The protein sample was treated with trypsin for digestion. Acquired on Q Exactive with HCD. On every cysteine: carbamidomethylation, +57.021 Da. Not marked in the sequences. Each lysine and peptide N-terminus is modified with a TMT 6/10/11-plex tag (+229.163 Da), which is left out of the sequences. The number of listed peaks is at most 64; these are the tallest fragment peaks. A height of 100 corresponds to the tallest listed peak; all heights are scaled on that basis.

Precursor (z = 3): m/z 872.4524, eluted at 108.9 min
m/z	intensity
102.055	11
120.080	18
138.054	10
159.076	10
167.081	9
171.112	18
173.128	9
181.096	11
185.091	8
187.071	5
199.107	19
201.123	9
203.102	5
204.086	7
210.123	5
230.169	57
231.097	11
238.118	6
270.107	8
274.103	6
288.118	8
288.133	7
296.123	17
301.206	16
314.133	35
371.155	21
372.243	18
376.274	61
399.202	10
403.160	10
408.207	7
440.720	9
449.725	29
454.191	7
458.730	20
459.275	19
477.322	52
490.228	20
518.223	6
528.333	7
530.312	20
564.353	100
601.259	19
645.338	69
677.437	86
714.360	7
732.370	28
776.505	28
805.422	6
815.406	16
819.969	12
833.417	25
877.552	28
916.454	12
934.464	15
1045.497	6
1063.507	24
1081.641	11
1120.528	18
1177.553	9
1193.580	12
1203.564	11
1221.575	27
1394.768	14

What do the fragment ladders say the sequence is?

The precursor has m/z 872.4524 and charge 3+, which gives a neutral mass of 2614.335 Da.

For the y series, read from the C-terminus and start from water plus a proton (19.018):
y1 376.274: +357.256 = K(+229.16)
y2 477.322: +101.048 = T
y3 564.353: +87.031 = S
y4 677.437: +113.084 = L/I
y5 776.505: +99.068 = V
y6 877.552: +101.047 = T
y8 1081.641: +204.089 = possibly F + G (order not shown)
y? 1394.768: +313.127 = an unread stretch
Last y ion to MH+: 1220.57 = an unread stretch

Reading the b ions from the N-terminus, with a proton (1.007) as the start:
b1 301.206: +300.199 = A with the terminal +229.16
b2 372.243: +71.037 = A
b3 459.275: +87.032 = S
b4 530.312: +71.037 = A
b5 645.338: +115.026 = D
b6 732.370: +87.032 = S
b7 833.417: +101.047 = T
b8 934.464: +101.047 = T
b9 1063.507: +129.043 = E
b10 1120.528: +57.021 = G
b11 1221.575: +101.047 = T

Partial sequence: AASADSTTEGT<gap 313.127><gap 204.089>TVLSTK. Any L could be I.

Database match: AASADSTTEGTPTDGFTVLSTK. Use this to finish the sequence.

PTD weighs 313.127, for the gap of 313.127.
GF weighs 204.090, for the gap of 204.089.
Peptide mass: 2614.338 Da (calculated).

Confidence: 99%
Identified fragments: y3 = 564.353, y4 = 677.437, b5 = 645.338, y1 = 376.274, intact tag = 230.169, y2 = 477.322, int(PTD) = 314.133, y5 = 776.505, y6 = 877.552, b6 = 732.370, b11 = 1221.575, b7 = 833.417, b9 = 1063.507, int(PTDG) = 371.155, b4 = 530.312, b3 = 459.275, int(TP) = 199.107, int(TP-CO) = 171.112, b10 = 1120.528, b2 = 372.243, F immonium = 120.080, int(PTD-H2O) = 296.123, b7-H2O = 815.406, b1 = 301.206, b8 = 934.464, y11 = 1394.768, b8-H2O = 916.454, a11 = 1193.580, E immonium = 102.055, int(TE) = 231.097, b11-H2O = 1203.564, y8 = 1081.641, int(TP-H2O) = 181.096, int(AS) = 159.076, int(TV-CO) = 173.128, int(TV) = 201.123, int(TEG) = 288.118, int(TEG-H2O) = 270.107, int(TT-H2O) = 185.091, b6-H2O = 714.360, a7 = 805.422, int(PTDGF) = 518.223, int(SAD) = 274.103, b9-H2O = 1045.497, int(TT) = 203.102, int(AD) = 187.071